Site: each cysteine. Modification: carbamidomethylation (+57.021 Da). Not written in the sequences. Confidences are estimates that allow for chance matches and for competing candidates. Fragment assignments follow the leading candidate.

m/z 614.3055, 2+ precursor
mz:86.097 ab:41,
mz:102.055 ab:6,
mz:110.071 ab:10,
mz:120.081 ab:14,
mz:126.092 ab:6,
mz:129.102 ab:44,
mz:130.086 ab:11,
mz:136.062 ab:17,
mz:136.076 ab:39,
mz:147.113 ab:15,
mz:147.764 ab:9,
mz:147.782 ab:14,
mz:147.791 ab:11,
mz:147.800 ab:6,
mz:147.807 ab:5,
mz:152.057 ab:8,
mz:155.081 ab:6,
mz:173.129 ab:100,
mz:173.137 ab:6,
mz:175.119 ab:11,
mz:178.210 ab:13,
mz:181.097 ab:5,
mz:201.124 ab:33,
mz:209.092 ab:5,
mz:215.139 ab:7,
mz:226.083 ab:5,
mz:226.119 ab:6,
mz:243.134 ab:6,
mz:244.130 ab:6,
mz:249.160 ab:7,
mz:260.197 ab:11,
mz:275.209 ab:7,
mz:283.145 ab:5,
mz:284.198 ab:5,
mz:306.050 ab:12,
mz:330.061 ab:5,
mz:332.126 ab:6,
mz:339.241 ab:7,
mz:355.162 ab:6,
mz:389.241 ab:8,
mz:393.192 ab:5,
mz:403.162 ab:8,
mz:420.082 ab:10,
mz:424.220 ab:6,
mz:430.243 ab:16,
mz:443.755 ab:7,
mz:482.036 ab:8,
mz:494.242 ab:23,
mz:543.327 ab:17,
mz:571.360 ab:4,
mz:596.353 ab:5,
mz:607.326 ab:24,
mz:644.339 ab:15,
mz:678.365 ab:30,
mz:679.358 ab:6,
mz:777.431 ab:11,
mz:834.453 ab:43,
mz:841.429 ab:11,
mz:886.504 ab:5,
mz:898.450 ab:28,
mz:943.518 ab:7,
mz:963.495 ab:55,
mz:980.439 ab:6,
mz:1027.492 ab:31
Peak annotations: 86.097 -> immonium L/I, 102.055 -> immonium E, 136.076 -> immonium Y, 173.129 -> a2, 175.119 -> y1, 201.124 -> b2, 215.139 -> IT internal, 243.134 -> IE internal, 393.192 -> y3, 430.243 -> y4-CH4SO, 494.242 -> y4, 543.327 -> y5-CH4SO, 607.326 -> y5, 678.365 -> y6, 679.358 -> y6+i, 777.431 -> y7-CH4SO, 834.453 -> y8-CH4SO, 841.429 -> y7, 898.450 -> y8, 963.495 -> y9-CH4SO, 1027.492 -> y9
Proposed sequence: SIEGYAITAM[+15.9949]R (confidence 99%)
Bonds covered: 8 of 10
Residues whose order the peaks leave open: S1-I2, A9-M10

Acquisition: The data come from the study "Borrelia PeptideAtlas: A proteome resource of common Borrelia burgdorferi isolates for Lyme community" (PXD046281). The origin of the sample is Borreliella burgdorferi. Recorded for this sample: run type: fraction series; strain: B31-5A4; extract: total proteome, high pH reversed-phase fractionation; fraction: fraction 1.